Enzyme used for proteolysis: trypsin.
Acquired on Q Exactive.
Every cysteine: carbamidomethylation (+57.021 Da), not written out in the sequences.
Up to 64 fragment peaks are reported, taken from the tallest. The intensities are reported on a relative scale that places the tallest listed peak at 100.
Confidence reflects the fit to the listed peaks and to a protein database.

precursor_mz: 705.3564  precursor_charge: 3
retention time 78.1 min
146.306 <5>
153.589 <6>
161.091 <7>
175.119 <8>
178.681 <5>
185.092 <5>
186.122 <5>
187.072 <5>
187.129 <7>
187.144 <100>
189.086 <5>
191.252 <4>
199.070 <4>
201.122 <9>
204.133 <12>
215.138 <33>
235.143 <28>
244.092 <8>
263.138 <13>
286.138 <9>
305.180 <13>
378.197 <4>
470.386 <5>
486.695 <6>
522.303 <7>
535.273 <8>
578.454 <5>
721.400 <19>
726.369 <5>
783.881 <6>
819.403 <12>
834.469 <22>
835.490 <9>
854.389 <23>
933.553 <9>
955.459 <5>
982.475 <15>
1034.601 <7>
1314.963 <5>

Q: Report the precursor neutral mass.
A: 2113.047 Da. Working: subtract the proton mass 1.00728 from the m/z, then multiply by 3.

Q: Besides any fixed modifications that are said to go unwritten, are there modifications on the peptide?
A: No, nothing to report.

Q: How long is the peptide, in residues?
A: Its length is 19 residues.

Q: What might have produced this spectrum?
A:
#1 TLYVADLDQLKGFDTETGK	secure, 99%

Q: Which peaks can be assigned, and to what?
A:
186.12	y2-H2O+
187.07	AD internal
187.14	a2+
204.13	y2+
215.14	b2+
235.14	YV-CO internal
244.09	DQ internal
263.14	YV internal
286.14	VAD internal
305.18	y3+
378.20	b3+
535.27	y5+
726.37	y13++
783.88	y14++
819.40	y15++
854.39	y8+
982.48	y9+
Apparently also in the isolation window: TSDTAGDGTTTATVLAQAIYR [z=3] - y1+ 175.12, b2+ 189.09, y4+ 522.30, y6+ 721.40, y8+ 933.55, y9+ 1034.60